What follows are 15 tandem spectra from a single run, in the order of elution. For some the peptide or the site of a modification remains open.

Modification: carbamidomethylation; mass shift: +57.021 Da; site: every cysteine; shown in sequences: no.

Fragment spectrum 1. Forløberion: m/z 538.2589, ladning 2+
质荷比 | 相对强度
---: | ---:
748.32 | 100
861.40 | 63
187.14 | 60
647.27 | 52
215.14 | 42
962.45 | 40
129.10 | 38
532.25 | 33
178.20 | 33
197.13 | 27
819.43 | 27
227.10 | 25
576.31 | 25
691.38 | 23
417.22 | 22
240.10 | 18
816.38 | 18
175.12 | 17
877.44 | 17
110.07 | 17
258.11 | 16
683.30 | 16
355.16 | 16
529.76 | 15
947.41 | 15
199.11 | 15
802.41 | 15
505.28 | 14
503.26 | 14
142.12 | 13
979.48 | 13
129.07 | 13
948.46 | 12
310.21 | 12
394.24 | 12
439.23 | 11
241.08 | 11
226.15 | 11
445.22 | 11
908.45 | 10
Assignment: KMVEDYYK
Estimated confidence: probable, 90%
Other possibilities: none
Share of listed intensity explained: 18% | Cleavages seen: 2 of 7 | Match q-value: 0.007 | From protein: Plexin-B2 (PLXNB2, O15031) | Order taken from the database: V3-K8
Peaks accounted for: 748.32 b6-H2O | 129.10 y1-H2O | 816.38 y6 | 947.41 y7

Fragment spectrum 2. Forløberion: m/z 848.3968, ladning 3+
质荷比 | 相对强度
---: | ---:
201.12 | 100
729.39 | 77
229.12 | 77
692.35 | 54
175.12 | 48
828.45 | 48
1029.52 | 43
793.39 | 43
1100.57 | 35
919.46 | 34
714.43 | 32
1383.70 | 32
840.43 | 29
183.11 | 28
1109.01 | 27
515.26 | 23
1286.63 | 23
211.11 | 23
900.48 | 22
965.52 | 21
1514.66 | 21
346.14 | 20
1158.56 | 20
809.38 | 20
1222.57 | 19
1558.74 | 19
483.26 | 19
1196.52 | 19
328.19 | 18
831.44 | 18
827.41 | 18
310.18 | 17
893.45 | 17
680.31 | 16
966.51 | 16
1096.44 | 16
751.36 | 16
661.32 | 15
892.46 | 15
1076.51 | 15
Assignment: EVVAGSHELGQDYEHVTM(ox)LQER
Estimated confidence: probable, 90%
Other possibilities: none
Share of listed intensity explained: 60% | Cleavages seen: 10 of 21 | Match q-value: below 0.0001 | From protein: Spectrin beta chain, non-erythrocytic 1 (SPTBN1, Q01082) | Order taken from the database: E1-V2, A4-E8, L9-D12, M18-E21
Peaks accounted for: 201.12 a2 | 729.39 y6-CH4SO | 229.12 b2 | 692.35 y5 | 175.12 y1 | 828.45 y7-CH4SO | 1029.52 y8 | 793.39 y6 | 515.26 y8++ | 211.11 b2-H2O | 965.52 y8-CH4SO | 1158.56 y9 | 809.38 b8 | 1222.57 b12 | 483.26 y8-CH4SO++ | 328.19 b3 | 310.18 b3-H2O | 661.32 y10++ | 892.46 y7

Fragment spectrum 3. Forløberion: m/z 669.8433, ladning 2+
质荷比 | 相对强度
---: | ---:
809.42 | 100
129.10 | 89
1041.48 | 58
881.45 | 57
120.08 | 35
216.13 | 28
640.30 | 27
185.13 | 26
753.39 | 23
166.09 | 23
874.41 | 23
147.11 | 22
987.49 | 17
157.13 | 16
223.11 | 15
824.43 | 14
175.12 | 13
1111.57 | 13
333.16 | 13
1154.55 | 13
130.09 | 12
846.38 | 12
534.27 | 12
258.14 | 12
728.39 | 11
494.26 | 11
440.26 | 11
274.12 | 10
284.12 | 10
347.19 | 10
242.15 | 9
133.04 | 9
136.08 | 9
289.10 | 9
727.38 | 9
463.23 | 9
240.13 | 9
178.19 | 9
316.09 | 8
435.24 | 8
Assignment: IAICGAISTYNR
Estimated confidence: secure, 99%
Other possibilities: none
Share of listed intensity explained: 35% | Cleavages seen: 7 of 11 | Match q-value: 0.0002 | From protein: Prostaglandin reductase 1 (PTGR1, Q14914) | Order taken from the database: I1-A2, S8-N11
Peaks accounted for: 1041.48 y9 | 881.45 y8 | 640.30 y5 | 185.13 b2 | 753.39 y6 | 157.13 a2 | 824.43 y7 | 175.12 y1 | 1154.55 y10 | 242.15 int GAI | 133.04 Imm-C(cam) | 136.08 Imm-Y | 289.10 int CGA

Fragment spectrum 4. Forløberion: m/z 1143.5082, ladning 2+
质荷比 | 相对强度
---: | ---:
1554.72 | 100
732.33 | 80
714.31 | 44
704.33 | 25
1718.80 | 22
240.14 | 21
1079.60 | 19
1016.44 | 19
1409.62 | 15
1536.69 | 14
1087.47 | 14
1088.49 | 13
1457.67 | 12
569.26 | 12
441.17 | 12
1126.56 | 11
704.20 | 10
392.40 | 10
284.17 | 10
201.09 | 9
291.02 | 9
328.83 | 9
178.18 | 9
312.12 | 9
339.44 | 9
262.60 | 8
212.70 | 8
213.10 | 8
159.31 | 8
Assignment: (pyro)-QEAEKYPGAELAWCQEEHK
Estimated confidence: probable, 90%
Other possibilities: none
Share of listed intensity explained: 64% | Cleavages seen: 8 of 18 | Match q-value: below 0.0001 | From protein: 2-oxoglutarate dehydrogenase-like, mitochondrial (OGDHL, Q9ULD0) | Order taken from the database: Q1-A3, G8-L11, W13-E17, H18-K19
Peaks accounted for: 1554.72 y13 | 732.33 b6 | 714.31 b6-H2O | 704.33 a6 | 1016.44 y7 | 1536.69 y13-H2O | 1087.47 y8 | 1457.67 y12 | 569.26 b5 | 441.17 b4 | 284.17 y2 | 312.12 b3

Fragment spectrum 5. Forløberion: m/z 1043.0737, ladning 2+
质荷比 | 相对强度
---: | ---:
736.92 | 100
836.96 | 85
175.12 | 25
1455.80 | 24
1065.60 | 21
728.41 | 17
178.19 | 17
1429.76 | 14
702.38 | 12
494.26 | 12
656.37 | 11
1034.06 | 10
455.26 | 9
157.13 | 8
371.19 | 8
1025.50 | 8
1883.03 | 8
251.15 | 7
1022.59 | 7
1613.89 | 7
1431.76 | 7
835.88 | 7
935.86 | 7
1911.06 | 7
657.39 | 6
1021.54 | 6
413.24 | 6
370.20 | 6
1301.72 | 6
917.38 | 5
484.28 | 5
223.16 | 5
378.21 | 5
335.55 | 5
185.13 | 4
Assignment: AILDAEPGPRPALQPSPSIR
Estimated confidence: probable, 90%
Other possibilities: none
Share of listed intensity explained: 74% | Cleavages seen: 9 of 19 | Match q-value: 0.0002 | From protein: TBC1 domain family member 10A (TBC1D10A, Q9BXI6) | Order taken from the database: A1-I2, L3-D4, P7-R10, P11-L13, P15-S16, P17-I19
Peaks accounted for: 736.92 y14++ | 836.96 y16++ | 175.12 y1 | 1455.80 y14-NH3 | 1065.60 y10 | 728.41 y14-NH3++ | 1429.76 b14 | 656.37 y6 | 1034.06 precursor-H2O++ | 455.26 y4-NH3 | 157.13 a2 | 1883.03 y18-H2O | 1613.89 b16 | 1911.06 b19 | 413.24 b4 | 1301.72 b13 | 484.28 b5 | 185.13 b2

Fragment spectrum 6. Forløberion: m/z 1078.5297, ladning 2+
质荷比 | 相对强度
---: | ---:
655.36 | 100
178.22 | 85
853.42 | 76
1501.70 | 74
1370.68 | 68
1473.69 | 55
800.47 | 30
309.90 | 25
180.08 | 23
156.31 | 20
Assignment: GGRPNEIEPPPPEMPPWQK
Estimated confidence: uncertain, 60%
Other possibilities: another sequence or form [uncertain, 40%]
Peaks accounted for: 655.36 y5 | 853.42 b8 | 1501.70 b14 | 1370.68 b13

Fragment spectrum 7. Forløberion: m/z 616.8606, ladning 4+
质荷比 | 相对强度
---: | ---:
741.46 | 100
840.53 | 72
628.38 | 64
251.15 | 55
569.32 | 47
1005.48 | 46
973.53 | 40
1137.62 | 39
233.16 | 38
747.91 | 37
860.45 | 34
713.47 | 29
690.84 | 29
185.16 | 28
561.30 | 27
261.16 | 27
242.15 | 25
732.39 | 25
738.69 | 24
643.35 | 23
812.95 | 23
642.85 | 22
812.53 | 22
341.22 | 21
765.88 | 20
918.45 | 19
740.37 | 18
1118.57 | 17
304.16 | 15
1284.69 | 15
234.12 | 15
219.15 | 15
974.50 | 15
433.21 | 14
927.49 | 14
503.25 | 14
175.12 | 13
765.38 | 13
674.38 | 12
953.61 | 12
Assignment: RLLTSGIVIQVFPLHDSEALKK
Estimated confidence: probable, 90%
Other possibilities: none
Share of listed intensity explained: 47% | Cleavages seen: 7 of 21 | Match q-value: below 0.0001 | From protein: Anoctamin-10 (ANO10, Q9NW15) | Order taken from the database: R1-G6, Q10-V11, P13-L14, H15-K22
Peaks accounted for: 741.46 b7 | 840.53 b8 | 628.38 b6 | 569.32 y10++ | 1137.62 y10 | 747.91 y13-NH3++ | 713.47 a7 | 643.35 y11++ isotope | 812.95 y14++ | 642.85 y11++ | 812.53 a8 | 341.22 int VIQ | 1284.69 y11 | 927.49 y8 | 953.61 b9

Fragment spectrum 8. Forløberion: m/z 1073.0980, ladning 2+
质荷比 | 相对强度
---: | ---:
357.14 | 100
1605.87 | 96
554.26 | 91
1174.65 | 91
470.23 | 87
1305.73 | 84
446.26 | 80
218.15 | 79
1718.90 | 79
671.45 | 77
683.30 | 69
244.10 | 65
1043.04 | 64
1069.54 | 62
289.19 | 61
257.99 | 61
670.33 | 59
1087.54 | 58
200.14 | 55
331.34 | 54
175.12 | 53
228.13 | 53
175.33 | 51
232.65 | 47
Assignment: KAVQLTQAMDTSTVGVLLAAK
Estimated confidence: probable, 90%
Other possibilities: none
Share of listed intensity explained: 38% | Cleavages seen: 7 of 20 | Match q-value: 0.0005 | From protein: Protein transport protein Sec31A (SEC31A, O94979) | Order taken from the database: K1-Q4, T6-A8, D10-V14, G15-L18, A20-K21
Peaks accounted for: 1605.87 y16 | 1174.65 y12 | 1305.73 y13 | 218.15 y2 | 1718.90 y17 | 671.45 y7 | 1069.54 b10-NH3 | 289.19 y3

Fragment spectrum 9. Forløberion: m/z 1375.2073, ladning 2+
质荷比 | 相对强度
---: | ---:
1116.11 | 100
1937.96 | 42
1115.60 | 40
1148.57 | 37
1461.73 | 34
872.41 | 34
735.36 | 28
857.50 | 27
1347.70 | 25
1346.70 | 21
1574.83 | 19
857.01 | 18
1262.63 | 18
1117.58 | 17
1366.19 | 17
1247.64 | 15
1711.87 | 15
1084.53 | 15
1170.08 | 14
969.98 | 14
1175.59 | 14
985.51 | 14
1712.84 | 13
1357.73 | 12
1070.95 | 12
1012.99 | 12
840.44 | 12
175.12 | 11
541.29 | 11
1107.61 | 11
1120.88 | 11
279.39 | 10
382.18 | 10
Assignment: ILGEGIAASPEHIDVVYLHGYGWPR
Estimated confidence: secure, 99%
Other possibilities: none
Share of listed intensity explained: 48% | Cleavages seen: 12 of 24 | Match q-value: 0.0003 | From protein: Peroxisomal bifunctional enzyme (EHHADH, Q08426) | Order taken from the database: I1-A8, P10-E11, G20-P24
Peaks accounted for: 1937.96 y16 | 1148.57 y9 | 1461.73 y12 | 872.41 y7 | 735.36 y6 | 1347.70 y11 isotope | 1346.70 y11 | 1574.83 y13 | 1366.19 precursor-H2O++ | 1247.64 y10 | 1711.87 y14 | 1175.59 b12 | 985.51 y8 | 1012.99 y17++ | 175.12 y1

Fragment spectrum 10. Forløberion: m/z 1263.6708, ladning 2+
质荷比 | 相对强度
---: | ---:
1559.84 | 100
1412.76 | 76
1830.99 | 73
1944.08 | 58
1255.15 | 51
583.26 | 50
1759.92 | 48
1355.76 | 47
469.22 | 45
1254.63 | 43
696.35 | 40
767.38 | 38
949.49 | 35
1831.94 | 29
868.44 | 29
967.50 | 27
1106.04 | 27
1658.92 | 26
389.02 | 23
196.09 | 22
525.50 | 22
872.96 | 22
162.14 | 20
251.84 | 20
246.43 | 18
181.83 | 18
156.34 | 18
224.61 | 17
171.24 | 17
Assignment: MSLHNLATVFGPTLLRPSEVESK
Estimated confidence: probable, 90%
Other possibilities: none
Share of listed intensity explained: 66% | Cleavages seen: 8 of 22 | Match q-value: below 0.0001 | From protein: Active breakpoint cluster region-related protein (ABR, Q12979) | Order taken from the database: M1-H4, P12-K23
Peaks accounted for: 1559.84 y14 | 1412.76 y13 | 1830.99 y17 | 1944.08 y18 | 1255.15 precursor-NH3++ | 583.26 b5 | 1355.76 y12 | 469.22 b4 | 696.35 b6 | 767.38 b7 | 949.49 b9-H2O | 868.44 b8 | 967.50 b9 | 1658.92 y15

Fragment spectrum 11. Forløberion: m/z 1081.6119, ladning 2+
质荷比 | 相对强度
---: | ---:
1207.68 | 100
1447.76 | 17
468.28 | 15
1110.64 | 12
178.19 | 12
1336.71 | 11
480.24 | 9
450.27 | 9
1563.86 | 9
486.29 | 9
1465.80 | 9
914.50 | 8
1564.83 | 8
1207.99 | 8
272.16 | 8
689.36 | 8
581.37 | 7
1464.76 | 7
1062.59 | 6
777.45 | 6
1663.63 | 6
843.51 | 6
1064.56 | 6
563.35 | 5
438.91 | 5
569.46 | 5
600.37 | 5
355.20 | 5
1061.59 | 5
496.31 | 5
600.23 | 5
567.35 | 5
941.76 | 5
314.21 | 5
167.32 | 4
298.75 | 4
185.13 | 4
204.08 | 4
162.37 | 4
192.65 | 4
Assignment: ALSITLVQEPPPVSTVVHFK
Estimated confidence: probable, 90%
Other possibilities: none
Share of listed intensity explained: 54% | Cleavages seen: 8 of 19 | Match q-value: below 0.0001 | From protein: Tensin-3 (TNS3, Q68CZ2) | Order taken from the database: A1-L2, I4-T5, P11-K20
Peaks accounted for: 1207.68 y11 | 1447.76 y13-NH3 | 468.28 b5-H2O | 1110.64 y10 | 1336.71 y12 | 1563.86 y14 | 486.29 b5 | 272.16 b3 | 581.37 b6-H2O | 1464.76 y13 | 314.21 int LSI | 185.13 b2

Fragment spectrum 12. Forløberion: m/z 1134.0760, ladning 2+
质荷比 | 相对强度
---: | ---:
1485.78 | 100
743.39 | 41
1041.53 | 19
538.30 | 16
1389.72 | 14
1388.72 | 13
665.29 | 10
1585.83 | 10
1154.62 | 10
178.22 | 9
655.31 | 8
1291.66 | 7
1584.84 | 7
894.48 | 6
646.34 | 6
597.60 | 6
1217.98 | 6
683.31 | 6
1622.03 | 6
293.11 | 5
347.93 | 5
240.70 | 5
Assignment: GVSFYEVPPHLFAVADTVYR
Estimated confidence: probable, 90%
Other possibilities: none
Share of listed intensity explained: 89% | Cleavages seen: 8 of 19 | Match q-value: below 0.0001 | From protein: Unconventional myosin-Ic (MYO1C, O00159) | Order taken from the database: G1-E6, A13-D16, T17-R20
Peaks accounted for: 1485.78 y13 | 743.39 y13++ | 1041.53 y9 | 538.30 y4 | 1389.72 y12 isotope | 1388.72 y12 | 665.29 b6-H2O | 1585.83 y14 isotope | 1154.62 y10 | 655.31 a6 | 1291.66 y11 | 1584.84 y14 | 894.48 y8 | 646.34 y11++ | 683.31 b6 | 293.11 int YE

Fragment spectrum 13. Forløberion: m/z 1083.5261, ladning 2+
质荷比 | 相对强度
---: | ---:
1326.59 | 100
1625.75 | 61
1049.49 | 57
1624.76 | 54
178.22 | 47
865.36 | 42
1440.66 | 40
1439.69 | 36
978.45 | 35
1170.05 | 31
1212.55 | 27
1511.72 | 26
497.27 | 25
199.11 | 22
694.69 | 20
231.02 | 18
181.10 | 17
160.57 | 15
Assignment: MVPTINAINYALGNEMVCR
Estimated confidence: probable, 90%
Other possibilities: none
Share of listed intensity explained: 71% | Cleavages seen: 7 of 18 | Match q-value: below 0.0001 | From protein: RPE-retinal G protein-coupled receptor (RGR, P47804) | Order taken from the database: M1-I5, N6-A7, G13-R19
Peaks accounted for: 1326.59 y11 | 1625.75 y14 isotope | 1049.49 y9 | 1624.76 y14 | 865.36 y7 | 1439.69 y12 | 978.45 y8 | 1212.55 y10 | 497.27 int PTINA | 199.11 int PT | 181.10 int PT-H2O

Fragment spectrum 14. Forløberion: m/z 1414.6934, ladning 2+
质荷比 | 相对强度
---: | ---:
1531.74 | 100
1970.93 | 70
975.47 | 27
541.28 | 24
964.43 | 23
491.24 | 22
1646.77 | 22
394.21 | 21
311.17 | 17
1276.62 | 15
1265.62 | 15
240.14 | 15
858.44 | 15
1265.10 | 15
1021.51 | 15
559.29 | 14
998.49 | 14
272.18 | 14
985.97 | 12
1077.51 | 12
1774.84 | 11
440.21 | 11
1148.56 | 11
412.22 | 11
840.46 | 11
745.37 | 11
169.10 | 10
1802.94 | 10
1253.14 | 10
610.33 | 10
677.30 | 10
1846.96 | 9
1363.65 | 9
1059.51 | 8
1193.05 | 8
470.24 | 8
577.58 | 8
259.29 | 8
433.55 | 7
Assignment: WLPAAATFPVQDPASGAALGMVADCGVR
Estimated confidence: secure, 99%
Other possibilities: none
Share of listed intensity explained: 72% | Cleavages seen: 14 of 27 | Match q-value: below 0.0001 | From protein: Succinate-semialdehyde dehydrogenase, mitochondrial (ALDH5A1, P51649) | Order taken from the database: W1-L2, P3-A6, P9-V10, P13-A14, G16-A17, G20-V22, A23-D24, C25-R28
Peaks accounted for: 1531.74 y16 | 1970.93 y20 | 964.43 y9 | 491.24 y4 | 1646.77 y17 | 311.17 int PAAA | 1276.62 y13 | 240.14 int PAA | 858.44 b8 | 1265.10 y26++ | 559.29 int PAAATF | 272.18 a2 | 985.97 y20++ | 1077.51 y10 | 1774.84 y18 | 440.21 int PVQD | 1148.56 y11 | 412.22 int PAAAT | 840.46 b8-H2O | 169.10 int PA | 610.33 b6 | 677.30 y6 | 1846.96 b19-H2O | 1363.65 y14 | 1059.51 y21++

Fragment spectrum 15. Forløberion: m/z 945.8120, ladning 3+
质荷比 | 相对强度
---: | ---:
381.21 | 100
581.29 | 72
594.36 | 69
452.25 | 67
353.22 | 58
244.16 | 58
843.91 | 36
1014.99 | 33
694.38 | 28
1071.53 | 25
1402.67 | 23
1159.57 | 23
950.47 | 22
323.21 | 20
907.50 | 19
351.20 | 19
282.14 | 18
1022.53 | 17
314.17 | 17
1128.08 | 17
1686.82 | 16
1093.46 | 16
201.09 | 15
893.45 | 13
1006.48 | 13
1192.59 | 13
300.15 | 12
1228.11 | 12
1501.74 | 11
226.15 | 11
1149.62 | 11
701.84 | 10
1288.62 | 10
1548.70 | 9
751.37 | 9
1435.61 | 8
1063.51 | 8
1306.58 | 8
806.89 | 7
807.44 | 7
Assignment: (pyro)-QVAVAELLENVGQVNEHDGGAQPGPVPK
Estimated confidence: secure, 99%
Other possibilities: none
Share of listed intensity explained: 92% | Cleavages seen: 17 of 27 | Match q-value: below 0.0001 | From protein: Wolframin (WFS1, O76024) | Order taken from the database: Q1-A3, G12-Q13, G19-Q22, P23-V26, P27-K28
Peaks accounted for: 381.21 b4 | 581.29 b6 | 594.36 y6 | 452.25 b5 | 353.22 a4 | 244.16 y2 | 843.91 y17++ | 1014.99 y20++ | 694.38 b7 | 1071.53 y21++ | 1402.67 y14 | 1159.57 y12 | 950.47 y19++ | 907.50 y10 | 351.20 int PGPV | 282.14 b3 | 1022.53 y11 | 314.17 int AEL | 1128.08 y22++ | 1686.82 y17 | 201.09 int AE | 893.45 y18++ | 1006.48 y20-NH3++ | 1192.59 y23++ | 300.15 int VAE | 1228.11 y24++ | 1501.74 y15 | 226.15 y2-H2O | 1149.62 b11 | 701.84 y14++ | 1288.62 y13 | 751.37 y15++ | 806.89 y16-NH3++

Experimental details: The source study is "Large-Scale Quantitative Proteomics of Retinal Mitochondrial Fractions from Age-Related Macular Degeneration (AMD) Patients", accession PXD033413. Species: Homo sapiens. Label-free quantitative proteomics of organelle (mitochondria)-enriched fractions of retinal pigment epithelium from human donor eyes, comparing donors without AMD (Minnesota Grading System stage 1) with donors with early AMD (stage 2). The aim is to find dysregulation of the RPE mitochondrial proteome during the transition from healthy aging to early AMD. Sample details: material: retinal pigment epithelium, organelle-enriched fraction; clinical group: early AMD (Minnesota Grading System stage 2). The protease used was trypsin. Source instrument: Orbitrap Fusion Lumos.